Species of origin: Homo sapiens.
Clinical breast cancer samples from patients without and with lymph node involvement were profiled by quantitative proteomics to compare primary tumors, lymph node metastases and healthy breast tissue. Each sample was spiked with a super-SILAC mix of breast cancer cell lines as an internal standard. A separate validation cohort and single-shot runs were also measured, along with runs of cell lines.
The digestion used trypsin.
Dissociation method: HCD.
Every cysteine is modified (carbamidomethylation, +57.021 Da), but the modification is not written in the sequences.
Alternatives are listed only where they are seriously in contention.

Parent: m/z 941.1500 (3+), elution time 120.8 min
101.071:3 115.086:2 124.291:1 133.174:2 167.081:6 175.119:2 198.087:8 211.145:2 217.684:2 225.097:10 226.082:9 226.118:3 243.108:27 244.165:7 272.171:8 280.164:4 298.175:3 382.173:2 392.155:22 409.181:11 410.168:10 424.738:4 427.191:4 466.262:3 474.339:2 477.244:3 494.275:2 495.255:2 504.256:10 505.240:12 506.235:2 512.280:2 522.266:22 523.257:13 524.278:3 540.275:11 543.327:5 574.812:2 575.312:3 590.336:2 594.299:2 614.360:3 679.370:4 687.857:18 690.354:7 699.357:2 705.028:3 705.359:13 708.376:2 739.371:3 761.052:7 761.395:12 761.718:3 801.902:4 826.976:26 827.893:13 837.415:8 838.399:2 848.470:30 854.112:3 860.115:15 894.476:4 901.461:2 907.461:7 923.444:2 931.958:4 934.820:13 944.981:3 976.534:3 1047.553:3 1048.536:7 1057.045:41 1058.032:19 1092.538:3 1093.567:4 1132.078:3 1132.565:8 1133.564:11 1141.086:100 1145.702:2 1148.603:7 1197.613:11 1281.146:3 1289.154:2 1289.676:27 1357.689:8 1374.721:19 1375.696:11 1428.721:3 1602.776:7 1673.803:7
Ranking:
1. QNPSLPAPQTLAGGNPETAQPHAGTLPR via the M+1 peak - probable, 90%
Modified residues: none | Molecular formula: C121H194N38O40 | Calculated mass: 2819.4315 Da | Backbone bonds with an ion: 15 of 27 | From protein: Rho GTPase-activating protein 17 (ARHGAP17, Q68EM7) | Location: 769-796 | Species: Homo sapiens | Neutral mass: 2820.428 Da (M+1 peak)
Fragment annotation: 101.071 -> a1 | 175.119 -> y1 | 211.145 -> int. LP | 225.097 -> b2-H2O | 226.082 -> b2-NH3 | 226.118 -> int. PQ | 243.108 -> b2 | 272.171 -> y2 | 280.164 -> int. PSL-H2O | 298.175 -> int. PSL | 409.181 -> b4-H2O | 410.168 -> b4-NH3 | 424.738 -> y8^2 | 427.191 -> b4 | 466.262 -> int. PSLPA | 495.255 -> int. PAPQT | 512.280 -> a5 | 522.266 -> b5-H2O | 523.257 -> b5-NH3 | 540.275 -> b5 | 543.327 -> y5 | 574.812 -> y11^2 | 575.312 -> y11^2+i | 614.360 -> y6 | 687.857 -> y13^2 | 690.354 -> b7-H2O | 708.376 -> b7 | 801.902 -> y16^2 | 837.415 -> y17^2 | 848.470 -> y8 | 860.115 -> y26^3 | 934.820 -> p-H2O^3 | 976.534 -> y9 | 1047.553 -> y10 | 1048.536 -> y21-NH3^2 | 1057.045 -> y21^2 | 1132.078 -> y23-H2O^2 | 1132.565 -> y23-NH3^2 | 1141.086 -> y23^2 | 1148.603 -> y11 | 1197.613 -> y24^2 | 1281.146 -> y26-NH3^2 | 1289.676 -> y26^2 | 1357.689 -> y13-NH3 | 1374.721 -> y13 | 1428.721 -> b15-H2O | 1602.776 -> y16 | 1673.803 -> y17